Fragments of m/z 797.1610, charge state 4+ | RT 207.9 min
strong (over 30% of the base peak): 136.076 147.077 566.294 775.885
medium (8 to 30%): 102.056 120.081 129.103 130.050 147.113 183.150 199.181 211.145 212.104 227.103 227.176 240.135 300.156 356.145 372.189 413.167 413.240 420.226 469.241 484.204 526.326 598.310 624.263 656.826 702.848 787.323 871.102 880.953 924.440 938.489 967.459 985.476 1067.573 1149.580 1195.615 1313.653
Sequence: LLLDAPAEDPNYLPLPEEQPGPHLPPPQQ
Confidence: fairly confident, 90%
Close rivals: -
Molecular formula: C146H221N35O45
Calculated mass: 3184.6081 Da
Share of listed intensity explained: 83%
Observed mass: 3184.615 Da
Residues the ladder does not order: L3-A5, P6-D9, P10-N11, Y12-L13, P14-L15, P16-E18, P20-L24, P27-Q28
Labelled peaks: imm. E = 102.06; y1-NH3 = 130.05; imm. Y = 136.08; y1 = 147.08; internal LP-CO = 183.15; a2 = 199.18; internal LP = 211.15; internal PN = 212.10; internal PE = 227.10; b2 = 227.18; internal APA = 240.14; internal LDA = 300.16; internal PEE = 356.15; y3 = 372.19; internal PAED = 413.17; internal LLDA = 413.24; internal PPPQ = 420.23; y4 = 469.24; internal PEEQ = 484.20; b5 = 526.33; y5 = 566.29; y11(2+) = 598.31; internal PAEDPN = 624.26; y14(2+) = 775.89; y16(2+) = 880.95; b9 = 938.49; y10 = 1067.57; b11 = 1149.58; y11 = 1195.62

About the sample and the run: Species: Homo sapiens. The sample: material: colorectal tissue, microdissected cells (FFPE); clinical group: adenoma. The peptide ions were fragmented by HCD.